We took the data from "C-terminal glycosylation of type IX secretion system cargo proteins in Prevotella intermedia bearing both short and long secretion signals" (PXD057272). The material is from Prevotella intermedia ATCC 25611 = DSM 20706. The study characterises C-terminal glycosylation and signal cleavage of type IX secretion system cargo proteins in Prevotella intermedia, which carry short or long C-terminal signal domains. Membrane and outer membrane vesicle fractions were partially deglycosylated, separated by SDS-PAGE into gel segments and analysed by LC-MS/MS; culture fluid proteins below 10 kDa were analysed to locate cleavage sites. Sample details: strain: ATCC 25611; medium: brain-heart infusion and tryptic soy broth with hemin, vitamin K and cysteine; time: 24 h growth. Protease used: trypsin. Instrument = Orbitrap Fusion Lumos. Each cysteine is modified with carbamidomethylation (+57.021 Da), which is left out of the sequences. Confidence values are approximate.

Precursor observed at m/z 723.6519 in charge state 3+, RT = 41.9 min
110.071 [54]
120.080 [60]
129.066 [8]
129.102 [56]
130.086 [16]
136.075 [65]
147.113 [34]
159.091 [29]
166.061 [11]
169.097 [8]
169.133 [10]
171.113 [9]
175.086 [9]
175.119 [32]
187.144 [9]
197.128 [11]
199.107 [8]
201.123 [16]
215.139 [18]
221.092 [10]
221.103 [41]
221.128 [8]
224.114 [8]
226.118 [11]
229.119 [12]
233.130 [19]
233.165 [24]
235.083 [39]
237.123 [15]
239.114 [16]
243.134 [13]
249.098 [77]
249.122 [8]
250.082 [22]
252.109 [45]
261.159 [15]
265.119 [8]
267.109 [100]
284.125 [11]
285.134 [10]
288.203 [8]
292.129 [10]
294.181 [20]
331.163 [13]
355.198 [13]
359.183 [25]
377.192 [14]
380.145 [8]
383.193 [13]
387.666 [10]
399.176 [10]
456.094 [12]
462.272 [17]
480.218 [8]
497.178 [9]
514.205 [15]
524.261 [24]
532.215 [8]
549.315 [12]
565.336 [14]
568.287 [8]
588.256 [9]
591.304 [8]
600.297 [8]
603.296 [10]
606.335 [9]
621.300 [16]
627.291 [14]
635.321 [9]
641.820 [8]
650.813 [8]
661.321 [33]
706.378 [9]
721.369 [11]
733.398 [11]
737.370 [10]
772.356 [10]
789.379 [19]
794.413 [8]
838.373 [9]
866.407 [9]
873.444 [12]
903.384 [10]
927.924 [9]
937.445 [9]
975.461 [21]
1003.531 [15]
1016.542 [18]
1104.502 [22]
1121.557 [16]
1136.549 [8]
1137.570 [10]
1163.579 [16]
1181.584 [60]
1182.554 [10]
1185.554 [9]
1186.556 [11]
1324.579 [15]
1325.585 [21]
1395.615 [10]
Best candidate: NHFDIM[+15.9949]AGYEWQHFW[+15.9949]R
Estimated confidence: 90%
Alternative assignments: n/a
Calculated mass: 2167.9323 Da
Error: +0.7 ppm
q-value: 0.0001
Precursor neutral mass: 2167.934 Da
Peak annotations: 110.07 (H immonium); 120.08 (F immonium); 136.08 (Y immonium); 159.09 (W immonium); 175.12 (y1+); 224.11 (a2+); 235.08 (b2-NH3+); 252.11 (b2+); 292.13 (internal AGY); 331.16 (y4++); 359.18 (y2-H2O+); 377.19 (y2+); 387.67 (b6++); 399.18 (b3+); 497.18 (b4-NH3+); 514.21 (b4+); 524.26 (y3+); 627.29 (b5+); 661.32 (y4+); 772.36 (y5-NH3+); 789.38 (y5+); 975.46 (y6+); 1104.50 (y7+); 1324.58 (y9+); 1325.59 (y9+ isotope); 1395.62 (y10+)